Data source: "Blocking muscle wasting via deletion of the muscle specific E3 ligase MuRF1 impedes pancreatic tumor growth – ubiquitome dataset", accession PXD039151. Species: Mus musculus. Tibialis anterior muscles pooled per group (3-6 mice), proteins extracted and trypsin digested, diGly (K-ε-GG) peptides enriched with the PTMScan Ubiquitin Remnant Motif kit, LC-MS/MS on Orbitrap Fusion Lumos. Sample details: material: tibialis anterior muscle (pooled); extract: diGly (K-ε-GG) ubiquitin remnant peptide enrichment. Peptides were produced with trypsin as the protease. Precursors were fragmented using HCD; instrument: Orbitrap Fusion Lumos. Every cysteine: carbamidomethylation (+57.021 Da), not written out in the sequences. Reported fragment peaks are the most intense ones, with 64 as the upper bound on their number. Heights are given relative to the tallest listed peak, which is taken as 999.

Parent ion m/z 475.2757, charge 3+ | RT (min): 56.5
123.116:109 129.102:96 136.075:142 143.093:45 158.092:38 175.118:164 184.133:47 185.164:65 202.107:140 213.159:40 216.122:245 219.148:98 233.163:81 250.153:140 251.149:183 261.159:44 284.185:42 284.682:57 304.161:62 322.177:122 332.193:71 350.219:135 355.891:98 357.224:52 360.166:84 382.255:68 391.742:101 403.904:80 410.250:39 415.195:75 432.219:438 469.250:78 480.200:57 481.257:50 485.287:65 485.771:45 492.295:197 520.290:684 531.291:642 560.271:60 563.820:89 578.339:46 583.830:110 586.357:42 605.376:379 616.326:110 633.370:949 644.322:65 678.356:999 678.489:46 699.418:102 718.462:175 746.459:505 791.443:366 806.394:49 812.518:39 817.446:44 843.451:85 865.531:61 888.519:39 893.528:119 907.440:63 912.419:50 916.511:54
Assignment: RLSYILFVQER (near certain, 99%)
PTMs: none; Elemental formula: C66H106N18O17; Error: +4.9 ppm; Bond coverage: 8 of 10; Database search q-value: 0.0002; From protein: Glycerol-3-phosphate acyltransferase 1, mitochondrial (Gpam, Q61586); Protein's organism: Mus musculus; Observed mass: 1422.805 Da; Order taken from the database: R1-S3
Peaks accounted for:
136.075 immonium Y
158.092 y1-NH3
175.118 y1
233.163 internal LF-CO
261.159 internal LF
304.161 y2
357.224 b3
415.195 y3-NH3
432.219 y3
492.295 a4
520.290 b4
531.291 y4
605.376 a5
633.370 b5
678.356 y5
718.462 a6
746.459 b6
791.443 y6
865.531 a7
893.528 b7